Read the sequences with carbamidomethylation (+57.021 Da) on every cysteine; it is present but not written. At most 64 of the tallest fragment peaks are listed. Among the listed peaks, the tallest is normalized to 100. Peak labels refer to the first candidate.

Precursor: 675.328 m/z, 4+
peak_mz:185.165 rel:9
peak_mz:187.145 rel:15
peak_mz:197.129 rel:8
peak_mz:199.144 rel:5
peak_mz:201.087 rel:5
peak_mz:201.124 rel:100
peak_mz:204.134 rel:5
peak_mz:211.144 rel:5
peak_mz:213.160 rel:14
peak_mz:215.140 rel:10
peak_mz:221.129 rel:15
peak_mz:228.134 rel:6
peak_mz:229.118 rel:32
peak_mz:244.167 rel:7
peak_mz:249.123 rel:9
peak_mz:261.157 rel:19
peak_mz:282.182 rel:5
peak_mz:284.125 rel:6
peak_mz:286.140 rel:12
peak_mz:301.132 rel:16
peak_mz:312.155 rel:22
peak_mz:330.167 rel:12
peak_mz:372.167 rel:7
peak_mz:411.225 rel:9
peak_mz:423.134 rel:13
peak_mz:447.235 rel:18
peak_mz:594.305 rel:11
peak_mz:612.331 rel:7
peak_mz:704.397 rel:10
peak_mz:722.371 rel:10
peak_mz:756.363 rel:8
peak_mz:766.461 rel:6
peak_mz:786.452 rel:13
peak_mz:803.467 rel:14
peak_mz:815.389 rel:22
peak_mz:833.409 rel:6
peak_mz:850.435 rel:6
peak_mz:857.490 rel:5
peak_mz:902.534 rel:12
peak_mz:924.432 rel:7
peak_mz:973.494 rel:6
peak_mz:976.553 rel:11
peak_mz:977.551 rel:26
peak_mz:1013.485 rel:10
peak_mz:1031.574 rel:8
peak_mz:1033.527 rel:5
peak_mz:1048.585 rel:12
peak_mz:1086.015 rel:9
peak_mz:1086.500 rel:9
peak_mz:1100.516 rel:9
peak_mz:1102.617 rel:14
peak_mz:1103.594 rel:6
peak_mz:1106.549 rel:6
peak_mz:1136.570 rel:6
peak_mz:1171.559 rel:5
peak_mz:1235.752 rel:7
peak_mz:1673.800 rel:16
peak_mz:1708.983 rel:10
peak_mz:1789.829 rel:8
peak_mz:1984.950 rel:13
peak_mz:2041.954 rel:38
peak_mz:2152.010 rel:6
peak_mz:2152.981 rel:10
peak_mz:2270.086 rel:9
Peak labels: 204.134 y2 +GK; 261.157 y3 +G; 447.235 y4 +W; 594.305 y5 +F; 722.371 y6 +Q; 850.435 y7 +Q; 1013.485 y8 +Y; 1100.516 y9 +S; 1171.559 y10 +A; 1673.800 y14; 1984.950 y17 +PVD; 2041.954 y18 +G; 1086.015 y19++ +E; 2270.086 y20 +V; 229.118 b2 +DL; 330.167 b3 +T; 833.409 y7-NH3; 2152.981 y19-H2O; 312.155 b3-H2O; 411.225 b4-H2O; 201.124 a2; 187.145 int. LT-CO; 197.129 int. PV; 199.144 int. VV; 215.140 int. LT; 284.125 int. EGP; 286.140 int. VEG; 301.132 int. WGG
Top candidate: DLTVVEGPVDHLDHASYQQFWGGK (prob. 99%)
Modified residues: none
Molecular formula: C122H176N32O38
Monoisotopic mass: 2697.2823 Da
Backbone bonds with an ion: 16 of 23
Order not fixed by the main ion series: D1-L2, P8-D10, H11-H14, G23-K24

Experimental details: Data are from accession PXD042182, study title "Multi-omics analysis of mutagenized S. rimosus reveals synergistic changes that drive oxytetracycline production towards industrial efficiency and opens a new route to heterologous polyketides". Sample source (organism): Streptomyces rimosus subsp. rimosus. The sample: material: cells. Peptides were generated by digestion with trypsin. Recorded on Q Exactive HF. The peak lists were processed by MaxQuant, which moves fragments of known charge to their 1+ m/z.